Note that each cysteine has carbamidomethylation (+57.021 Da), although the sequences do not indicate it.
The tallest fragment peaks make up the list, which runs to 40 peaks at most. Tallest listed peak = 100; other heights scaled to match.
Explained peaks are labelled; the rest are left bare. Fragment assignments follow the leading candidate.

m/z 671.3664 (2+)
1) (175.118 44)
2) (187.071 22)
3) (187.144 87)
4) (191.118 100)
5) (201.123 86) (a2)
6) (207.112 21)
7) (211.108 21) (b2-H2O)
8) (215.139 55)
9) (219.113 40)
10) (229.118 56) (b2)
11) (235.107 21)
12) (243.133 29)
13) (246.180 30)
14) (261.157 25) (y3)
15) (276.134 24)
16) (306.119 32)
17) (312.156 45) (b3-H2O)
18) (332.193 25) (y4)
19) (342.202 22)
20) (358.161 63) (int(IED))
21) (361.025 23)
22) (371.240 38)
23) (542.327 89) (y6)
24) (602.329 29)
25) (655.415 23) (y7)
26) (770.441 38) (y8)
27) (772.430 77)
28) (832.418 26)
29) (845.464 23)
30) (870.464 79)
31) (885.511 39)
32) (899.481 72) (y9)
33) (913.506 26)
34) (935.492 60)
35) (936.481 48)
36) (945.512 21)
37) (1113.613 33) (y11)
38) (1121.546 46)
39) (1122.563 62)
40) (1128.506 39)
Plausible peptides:
  EVTIEDIPIAGGK, probability 0.99
Modified residues: none
Chemical formula: C59H100N14O21
Intensity explained: 33%
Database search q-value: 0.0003
Source protein: Phosphoenolpyruvate synthase (ppsA, O67899)
Residues: 15-27
Species: Aquifex aeolicus
Neutral mass: 1340.718 Da
Residues the ladder does not order: E1-V2, T3-I4, P8-I9, G11-K13

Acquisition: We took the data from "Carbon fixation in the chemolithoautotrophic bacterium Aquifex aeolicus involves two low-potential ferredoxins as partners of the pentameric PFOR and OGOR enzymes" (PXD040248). Organism(s): Aquifex aeolicus. Experimental condition: strain: VF5; material: cells; medium: SME mineral medium with thiosulfate under H2/CO2; time: late exponential phase; extract: total protein extract (5% SDS), S-Trap digestion. Protease for the digest: trypsin. The fragmentation method was HCD, and the measurements were made on Q Exactive.